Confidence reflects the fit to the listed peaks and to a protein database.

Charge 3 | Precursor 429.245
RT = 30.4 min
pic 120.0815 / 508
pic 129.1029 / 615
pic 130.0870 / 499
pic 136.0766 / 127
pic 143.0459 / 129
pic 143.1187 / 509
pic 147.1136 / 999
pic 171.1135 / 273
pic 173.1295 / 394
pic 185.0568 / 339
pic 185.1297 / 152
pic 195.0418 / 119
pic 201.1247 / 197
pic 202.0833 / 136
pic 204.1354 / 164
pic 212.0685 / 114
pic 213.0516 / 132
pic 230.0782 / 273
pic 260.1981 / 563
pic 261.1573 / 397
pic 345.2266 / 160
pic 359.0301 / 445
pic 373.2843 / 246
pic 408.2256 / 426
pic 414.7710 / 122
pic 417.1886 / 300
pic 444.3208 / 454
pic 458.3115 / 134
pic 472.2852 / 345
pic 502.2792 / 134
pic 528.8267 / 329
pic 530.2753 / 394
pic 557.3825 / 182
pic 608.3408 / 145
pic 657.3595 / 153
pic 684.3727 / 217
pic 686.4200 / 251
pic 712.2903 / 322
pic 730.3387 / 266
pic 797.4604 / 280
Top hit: DNLDRDIALLK 99%
PTMs: none | Explained intensity: 43% | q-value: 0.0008 | Protein match: Prothrombin (F2, F7BFJ1) | Residues: 457-467 | Species: Equus caballus
Peaks accounted for: y1 147.1136; y1-18 129.1029; y2 260.1981; y1-17 130.0870; y4 444.3208; y8^2+ 472.2852; y9^2+ 528.8267; b6-17 712.2903; b2 230.0782; y3 373.2843; a2 202.0833; b2-17 213.0516; y7^2+ 414.7710; b2-18 212.0685

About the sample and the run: The sample derives from Equus caballus. Recorded for this sample: material: airway mucus from bronchoalveolar lavage fluid; extract: Alcian Blue precipitated mucus pellet, FASP tryptic digest. Digestion enzyme: trypsin. For these measurements the instrument was Q Exactive HF and fragmentation was done by HCD.